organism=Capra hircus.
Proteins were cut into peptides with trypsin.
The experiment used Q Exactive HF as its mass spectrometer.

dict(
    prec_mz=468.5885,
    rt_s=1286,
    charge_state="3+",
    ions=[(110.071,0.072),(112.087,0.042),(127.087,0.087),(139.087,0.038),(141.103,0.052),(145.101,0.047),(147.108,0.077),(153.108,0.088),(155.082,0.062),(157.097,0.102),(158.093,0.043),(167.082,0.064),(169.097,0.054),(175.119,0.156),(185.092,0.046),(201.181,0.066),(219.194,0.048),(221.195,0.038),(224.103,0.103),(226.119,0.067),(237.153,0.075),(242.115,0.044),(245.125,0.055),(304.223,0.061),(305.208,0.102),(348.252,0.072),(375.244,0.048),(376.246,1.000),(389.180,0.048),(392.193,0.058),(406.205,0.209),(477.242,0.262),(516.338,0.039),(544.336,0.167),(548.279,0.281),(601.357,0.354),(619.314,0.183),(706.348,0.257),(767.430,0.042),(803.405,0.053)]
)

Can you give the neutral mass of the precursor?
Multiplying (m/z − 1.00728) by 3 gives a neutral mass of 1402.744 Da.

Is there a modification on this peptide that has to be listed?
Yes. Mods: an iTRAQ 8-plex tag on the N-terminus.

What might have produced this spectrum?
1. [iTRAQ8plex]-APAGPSAAAGSSR [0.99]

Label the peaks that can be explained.
mz,ion
175.119,y1+
406.205,y4+
477.242,y5+
548.279,y6+
619.314,y7+
706.348,y8+
803.405,y9+
376.246,b1+
544.336,b3+
601.357,b4+
158.093,y1-NH3+
245.125,y2-NH3+
389.180,y4-NH3+
767.430,b6-H2O+
348.252,a1+
516.338,a3+
127.087,GP-CO internal
141.103,PA-CO internal
155.082,GP internal
157.097,PS-CO internal
167.082,PS-H2O internal
169.097,PA internal
185.092,PS internal
224.103,GPS-H2O internal
226.119,PAG internal
242.115,GPS internal
112.087,imm. R-NH3

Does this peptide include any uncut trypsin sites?
No missed sites.

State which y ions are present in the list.
y1, y4, y5, y6, y7, y8 and y9.

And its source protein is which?
V-SNARE coiled-coil homology domain-containing protein (A0A8C2RP44), residues 195 to 207 (shared; other genes: 2).